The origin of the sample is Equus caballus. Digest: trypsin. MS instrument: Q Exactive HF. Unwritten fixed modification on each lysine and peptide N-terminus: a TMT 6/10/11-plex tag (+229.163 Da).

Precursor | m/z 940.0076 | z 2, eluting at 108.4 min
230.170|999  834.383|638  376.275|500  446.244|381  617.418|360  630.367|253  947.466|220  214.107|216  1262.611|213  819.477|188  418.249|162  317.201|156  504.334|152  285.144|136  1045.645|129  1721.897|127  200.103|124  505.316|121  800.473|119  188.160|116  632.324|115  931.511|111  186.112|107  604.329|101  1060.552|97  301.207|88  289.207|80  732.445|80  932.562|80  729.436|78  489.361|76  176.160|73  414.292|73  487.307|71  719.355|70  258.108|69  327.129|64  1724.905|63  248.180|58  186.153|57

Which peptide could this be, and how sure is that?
{"SEWSDLLSDLQK": "almost certain"}

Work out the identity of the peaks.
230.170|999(cleaved tag)  834.383|638(b5)  376.275|500(y1)  446.244|381(b2)  617.418|360(y3)  630.367|253(?)  947.466|220(b6)  214.107|216(?)  1262.611|213(b9)  819.477|188(y5)  418.249|162(a2)  317.201|156(b1)  504.334|152(y2)  285.144|136(?)  1045.645|129(y7)  1721.897|127(?)  200.103|124(?)  505.316|121(?)  800.473|119(?)  188.160|116(?)  632.324|115(b3)  931.511|111(?)  186.112|107(?)  604.329|101(a3)  1060.552|97(b7)  301.207|88(?)  289.207|80(a1)  732.445|80(y4)  932.562|80(y6)  729.436|78(?)  489.361|76(?)  176.160|73(?)  414.292|73(?)  487.307|71(y2-NH3)  719.355|70(b4)  258.108|69(?)  327.129|64(?)  1724.905|63(?)  248.180|58(?)  186.153|57(?)